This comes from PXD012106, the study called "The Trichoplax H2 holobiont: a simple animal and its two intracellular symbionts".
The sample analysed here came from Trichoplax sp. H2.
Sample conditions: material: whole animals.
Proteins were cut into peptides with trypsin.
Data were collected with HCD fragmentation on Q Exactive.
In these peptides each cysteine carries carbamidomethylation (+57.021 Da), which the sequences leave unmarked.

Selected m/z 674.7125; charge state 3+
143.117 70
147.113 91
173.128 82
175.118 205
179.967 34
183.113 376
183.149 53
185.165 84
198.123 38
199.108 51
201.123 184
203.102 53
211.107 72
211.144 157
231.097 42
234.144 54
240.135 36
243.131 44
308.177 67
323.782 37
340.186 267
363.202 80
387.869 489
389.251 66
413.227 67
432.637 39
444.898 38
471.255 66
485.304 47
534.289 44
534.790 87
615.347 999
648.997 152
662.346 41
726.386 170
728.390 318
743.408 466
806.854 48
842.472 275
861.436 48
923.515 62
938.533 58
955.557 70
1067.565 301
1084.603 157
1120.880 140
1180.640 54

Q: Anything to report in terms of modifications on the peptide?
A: Yes. Reportable: deamidation on N6.

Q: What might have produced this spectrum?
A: GSIKVN(deam)GAPLELVQPETLR (95%)

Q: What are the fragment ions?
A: [(173.128, "internal SI-CO"), (175.118, "y_1+"), (183.113, "internal SI-H2O"), (183.149, "internal PL-CO"), (201.123, "internal SI"), (203.102, "internal ET-CO"), (211.144, "internal PL"), (231.097, "internal ET"), (240.135, "b_3-H2O+"), (308.177, "y_5++"), (340.186, "internal PLE"), (363.202, "y_6-H2O++"), (389.251, "y_3+"), (413.227, "b_9++"), (485.304, "b_5+"), (534.289, "b_11++"), (615.347, "y_5+"), (726.386, "y_6-NH3+"), (728.390, "b_8+"), (743.408, "y_6+"), (842.472, "y_7+"), (938.533, "b_10+"), (955.557, "y_8+"), (1067.565, "b_11+"), (1084.603, "y_9+"), (1180.640, "b_12+")]

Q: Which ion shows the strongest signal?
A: The ion observed at m/z 615.347 is y_5+. It represents the last 5 residues (PETLR), charge 1+.